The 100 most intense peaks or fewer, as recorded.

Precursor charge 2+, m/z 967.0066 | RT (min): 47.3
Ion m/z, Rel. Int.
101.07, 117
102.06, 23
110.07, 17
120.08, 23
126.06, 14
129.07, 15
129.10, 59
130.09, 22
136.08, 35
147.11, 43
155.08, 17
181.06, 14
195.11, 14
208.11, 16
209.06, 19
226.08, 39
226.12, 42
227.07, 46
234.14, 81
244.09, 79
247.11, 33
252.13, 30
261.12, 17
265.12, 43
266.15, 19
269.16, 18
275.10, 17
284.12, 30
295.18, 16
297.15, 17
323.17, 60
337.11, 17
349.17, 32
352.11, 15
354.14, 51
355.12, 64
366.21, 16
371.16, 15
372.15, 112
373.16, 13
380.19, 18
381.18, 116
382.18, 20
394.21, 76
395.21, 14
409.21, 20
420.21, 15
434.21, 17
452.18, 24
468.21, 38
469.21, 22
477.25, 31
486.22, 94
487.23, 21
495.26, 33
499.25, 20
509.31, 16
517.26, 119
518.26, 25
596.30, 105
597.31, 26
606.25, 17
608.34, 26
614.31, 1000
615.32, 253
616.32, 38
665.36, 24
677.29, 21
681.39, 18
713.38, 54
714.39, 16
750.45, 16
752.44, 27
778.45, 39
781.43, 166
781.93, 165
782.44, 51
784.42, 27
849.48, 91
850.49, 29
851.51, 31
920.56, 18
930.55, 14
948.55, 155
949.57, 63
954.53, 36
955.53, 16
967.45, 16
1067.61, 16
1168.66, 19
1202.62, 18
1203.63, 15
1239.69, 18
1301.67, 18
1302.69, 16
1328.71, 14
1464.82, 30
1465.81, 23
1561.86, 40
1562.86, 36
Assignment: QDQPPGAATLGLAVPPADSK
Match probability: 0.99
Formula: C84H137N23O29; Precursor mass error: +1.8 ppm; Taxon: Homo sapiens; Order not shown by the fragments: Q1-D2, P4-A7, G11-L12
Fragment annotation:
* 147.11 = y1
* 234.14 = y2
* 349.17 = y3
* 420.21 = y4
* 517.26 = y5
* 614.31 = y6
* 713.38 = y7
* 784.42 = y8
* 954.53 = y10
* 1067.61 = y11
* 1168.66 = y12
* 1239.69 = y13
* 1561.86 = y17
* 781.43 = y17(2+)
* 244.09 = b2
* 372.15 = b3
* 129.10 = y1-H2O
* 130.09 = y1-NH3
* 499.25 = y5-H2O
* 596.30 = y6-H2O
* 226.08 = b2-H2O
* 227.07 = b2-NH3
* 354.14 = b3-H2O
* 355.12 = b3-NH3
* 452.18 = b4-NH3
* 606.25 = b6-NH3
* 677.29 = b7-NH3
* 1202.62 = b13-H2O
* 101.07 = a1
* 129.07 = int GA
* 155.08 = int PG
* 195.11 = int PP
* 226.12 = int QP
* 252.13 = int PPG
* 266.15 = int PPA
* 284.12 = int PAD
* 297.15 = int PGAA
* 323.17 = int QPP
* 371.16 = int PADS
* 380.19 = int QPPG
* 381.18 = int PPAD
* 394.21 = int PPGAA
* 468.21 = int PPADS
* 495.26 = int PPGAAT
* 373.16 = b3+i
* 382.18 = int PPAD+i
* 395.21 = int PPGAA+i
* 518.26 = y5+i
* 597.31 = y6-H2O+i
* 615.32 = y6+i
* 616.32 = y6+2i
* 714.39 = y7+i
* 781.93 = y17(2+)+i
* 782.44 = y17(2+)+2i
* 955.53 = y10+i
* 1203.63 = b13-H2O+i
* 1562.86 = y17+i

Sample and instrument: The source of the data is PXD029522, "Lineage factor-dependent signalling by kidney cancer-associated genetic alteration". This one is from Homo sapiens. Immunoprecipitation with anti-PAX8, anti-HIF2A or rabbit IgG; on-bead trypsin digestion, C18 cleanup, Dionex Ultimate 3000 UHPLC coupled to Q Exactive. Sample conditions: material: cells; health: clear cell renal cell carcinoma; treatment: anti-HIF2A pull-down. Proteolysis: trypsin. Instrument: Q Exactive (fragmentation by HCD).